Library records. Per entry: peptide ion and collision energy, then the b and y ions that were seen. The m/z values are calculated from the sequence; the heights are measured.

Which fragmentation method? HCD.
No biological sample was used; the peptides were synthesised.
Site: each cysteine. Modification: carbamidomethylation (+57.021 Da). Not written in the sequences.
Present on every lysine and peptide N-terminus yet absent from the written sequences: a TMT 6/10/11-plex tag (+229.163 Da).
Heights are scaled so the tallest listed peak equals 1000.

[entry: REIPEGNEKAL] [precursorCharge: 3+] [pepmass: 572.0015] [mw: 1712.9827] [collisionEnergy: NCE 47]
'1154.6003' '120' [b8];
'1086.5992' '40' [y8];
'1025.5577' '90' [b7];
'989.5465' '50' [y7];
'911.5148' '80' [b6];
'860.5039' '100' [y6];
'854.4933' '90' [b5];
'803.4824' '40' [y5];
'756.4327' '20' [b9++];
'689.4395' '110' [y4];
'664.8666' '20' [y10++];
'628.3979' '170' [b3];
'577.8038' '140' [b8++];
'560.3969' '300' [y3];
'515.3139' '390' [b2];
'513.2825' '250' [b7++];
'456.2610' '180' [b6++];
'427.7503' '310' [b5++];
'386.2713' '410' [b1];
'363.2290' '250' [b4++];
'314.7026' '200' [b3++];
'258.1606' '1000' [b2++];
'203.1390' '100' [y2];
'193.6393' '500' [b1++];
'132.1019' '200' [y1]
END

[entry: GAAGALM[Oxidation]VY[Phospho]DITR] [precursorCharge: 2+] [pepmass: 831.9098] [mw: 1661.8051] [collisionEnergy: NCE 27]
'1305.5908' '140' [y11];
'1274.5690' '410' [b10];
'1234.5537' '240' [y10];
'1106.4951' '190' [y8];
'993.4111' '120' [y7];
'916.5123' '100' [b8];
'846.3757' '180' [y6];
'817.4440' '210' [b7];
'747.3073' '110' [y5];
'670.4086' '360' [b6];
'557.3245' '250' [b5];
'486.2874' '150' [b4];
'429.2659' '380' [b3];
'389.2507' '1000' [y3];
'358.2288' '340' [b2];
'287.1917' '200' [b1];
'276.1666' '290' [y2];
'175.1190' '550' [y1]
END

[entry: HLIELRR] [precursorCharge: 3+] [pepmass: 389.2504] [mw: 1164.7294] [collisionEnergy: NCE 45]
'799.5148' '20' [y6];
'722.4398' '20' [b4];
'686.4308' '20' [y5];
'593.3973' '20' [b3];
'573.3467' '20' [y4];
'480.3132' '190' [b2];
'444.3041' '20' [y3];
'367.2291' '840' [b1];
'331.2201' '20' [y2];
'222.6557' '130' [y3++];
'184.1182' '140' [b1++];
'175.1190' '1000' [y1];
'166.1137' '30' [y2++]
END

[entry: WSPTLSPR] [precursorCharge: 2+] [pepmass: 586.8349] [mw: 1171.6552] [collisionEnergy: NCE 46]
'901.4981' '34' [b6];
'814.4661' '112' [b5];
'757.4203' '270' [y7];
'701.3820' '674' [b4];
'670.3882' '326' [y6];
'600.3343' '34' [b3];
'573.3355' '56' [y5];
'503.2816' '1000' [b2];
'472.2878' '101' [y4];
'416.2495' '697' [b1];
'359.2037' '180' [y3];
'272.1717' '528' [y2];
'175.1190' '573' [y1]
END

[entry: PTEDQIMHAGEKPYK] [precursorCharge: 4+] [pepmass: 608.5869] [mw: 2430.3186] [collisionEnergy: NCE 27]
'1044.5233' '170' [b7];
'913.4828' '190' [b6];
'816.4708' '30' [y10++];
'800.3987' '260' [b5];
'759.9288' '260' [y9++];
'719.8453' '40' [b11++];
'694.4086' '720' [y8++];
'672.3402' '200' [b4];
'655.3240' '40' [b10++];
'636.3918' '160' [y3];
'626.8133' '220' [b9++];
'625.8791' '1000' [y7++];
'625.6782' '50' [y12+++];
'599.3186' '310' [b12+++];
'591.2947' '420' [b8++];
'590.3605' '870' [y6++];
'587.3358' '300' [y11+++];
'561.8498' '60' [y5++];
'557.3132' '70' [b3];
'544.6497' '50' [y10+++];
'539.3391' '10' [y2];
'506.9550' '180' [y9+++];
'497.3285' '100' [y4++];
'463.2748' '470' [y8+++];
'428.2707' '20' [b2];
'376.2757' '40' [y1]
END

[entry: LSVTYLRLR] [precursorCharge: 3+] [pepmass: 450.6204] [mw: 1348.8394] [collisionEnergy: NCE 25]
'793.4657' '360' [b5];
'720.4515' '140' [y5];
'630.4024' '710' [b4];
'588.3711' '780' [b8++];
'557.3882' '140' [y4];
'531.8291' '1000' [b7++];
'529.3547' '990' [b3];
'504.3035' '300' [y8++];
'444.3041' '130' [y3];
'430.2863' '510' [b2];
'411.2532' '140' [y6++];
'360.7294' '150' [y5++];
'343.2543' '110' [b1];
'288.2030' '250' [y2];
'279.1977' '60' [y4++];
'222.6557' '60' [y3++];
'175.1190' '760' [y1]
END

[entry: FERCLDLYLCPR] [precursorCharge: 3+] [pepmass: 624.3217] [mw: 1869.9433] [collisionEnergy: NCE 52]
'1050.5239' '110' [b6];
'1049.5448' '30' [y8];
'936.4608' '60' [y7];
'935.4970' '30' [b5];
'822.4130' '90' [b4];
'821.4338' '160' [y6];
'708.3497' '110' [y5];
'662.3823' '80' [b3];
'582.3077' '60' [b7++];
'545.2864' '140' [y4];
'525.7656' '1000' [b6++];
'525.2761' '40' [y8++];
'506.2812' '310' [b2];
'468.2522' '40' [b5++];
'432.2024' '120' [y3];
'411.7101' '80' [b4++];
'377.2386' '300' [b1];
'331.6948' '180' [b3++];
'272.1717' '340' [y2];
'175.1190' '550' [y1]
END